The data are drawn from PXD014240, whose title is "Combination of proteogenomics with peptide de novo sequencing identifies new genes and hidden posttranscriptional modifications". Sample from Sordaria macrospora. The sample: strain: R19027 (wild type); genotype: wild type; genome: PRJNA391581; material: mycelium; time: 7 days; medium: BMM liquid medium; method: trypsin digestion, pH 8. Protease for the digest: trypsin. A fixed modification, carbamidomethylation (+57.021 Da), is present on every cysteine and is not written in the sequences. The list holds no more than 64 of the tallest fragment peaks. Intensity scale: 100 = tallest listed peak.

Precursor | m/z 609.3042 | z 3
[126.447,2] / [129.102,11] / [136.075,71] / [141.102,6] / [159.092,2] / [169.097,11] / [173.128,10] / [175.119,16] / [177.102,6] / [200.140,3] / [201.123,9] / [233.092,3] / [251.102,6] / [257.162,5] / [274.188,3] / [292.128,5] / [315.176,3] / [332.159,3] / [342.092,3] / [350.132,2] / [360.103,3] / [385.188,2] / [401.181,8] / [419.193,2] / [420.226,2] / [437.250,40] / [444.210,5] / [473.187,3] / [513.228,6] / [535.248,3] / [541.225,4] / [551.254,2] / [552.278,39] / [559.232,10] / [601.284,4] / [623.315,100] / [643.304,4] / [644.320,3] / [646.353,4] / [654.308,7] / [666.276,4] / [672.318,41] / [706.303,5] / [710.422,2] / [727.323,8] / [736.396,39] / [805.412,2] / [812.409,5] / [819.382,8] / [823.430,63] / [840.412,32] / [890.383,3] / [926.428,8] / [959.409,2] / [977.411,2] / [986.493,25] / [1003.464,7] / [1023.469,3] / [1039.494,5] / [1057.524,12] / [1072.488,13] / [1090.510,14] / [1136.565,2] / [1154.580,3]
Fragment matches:
y1 175.119
y2 274.188
y3 437.250
y4 552.278
y5 623.315
y6 736.396
y7 823.430
y8 986.493
y9 1057.524
y10 1154.580
b2 200.140
b4 444.210
b5 559.232
b6 672.318
b7^2 385.188
b8 840.412
b9 1003.464
b10 1090.510
y2-17 257.162
y3-17 420.226
y4-17 535.248
y7-18 805.412
y10-18 1136.565
b5-18 541.225
b6-18 654.308
b10-18 1072.488
a6 644.320
a8 812.409
int. PA-28 141.102
int. PA 169.097
int. SL-28 173.128
int. SL 201.123
int. YS-18 233.092
int. YS 251.102
int. PAY 332.159
int. EDD-18 342.092
int. ADY 350.132
int. EDD 360.103
int. PAYS 419.193
int. EDDI 473.187
immonium Y 136.075
Assignment: AKEDDIPAYSLADYVR
Posterior probability: 0.99
Could also be: none found
Mods: none; Monoisotopic mass: 1824.8894 Da; Matched intensity: 86%; Backbone bonds with an ion: 13 of 15; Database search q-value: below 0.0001; From protein: Chromosome disjunction protein 3 (SMACR_02796, A0A8S9A0Y7); Protein positions: 205-220; Taxon: Sordaria macrospora